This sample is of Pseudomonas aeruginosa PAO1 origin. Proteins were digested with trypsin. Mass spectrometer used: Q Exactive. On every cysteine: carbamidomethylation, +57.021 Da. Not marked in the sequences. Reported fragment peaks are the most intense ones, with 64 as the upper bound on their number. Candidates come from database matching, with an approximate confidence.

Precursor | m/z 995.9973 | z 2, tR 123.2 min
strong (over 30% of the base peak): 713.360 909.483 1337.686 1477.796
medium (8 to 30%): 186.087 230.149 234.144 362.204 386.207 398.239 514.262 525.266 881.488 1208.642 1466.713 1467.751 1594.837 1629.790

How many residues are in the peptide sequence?
16 residues in total.

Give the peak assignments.
b(6) = 713.360, b(11) = 1337.686, b(8) = 909.483, b(13) = 1629.790, a(8) = 881.488, y(4) = 525.266, b(10) = 1208.642, b(4) = 514.262, y(3) = 362.204, y(2) = 234.144

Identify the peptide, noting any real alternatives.
LREDAQPVWLEEYQSK
Conf.: very strong
Runners-up: none

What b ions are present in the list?
b4, b6, b8, b10, b11 and b13.

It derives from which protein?
NADH-quinone oxidoreductase subunit F (nuoF, Q9I0J7), residues 25 to 40.

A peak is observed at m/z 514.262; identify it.
m/z 514.262 is due to b(4), that is, the first 4 residues (LRED), charge 1+.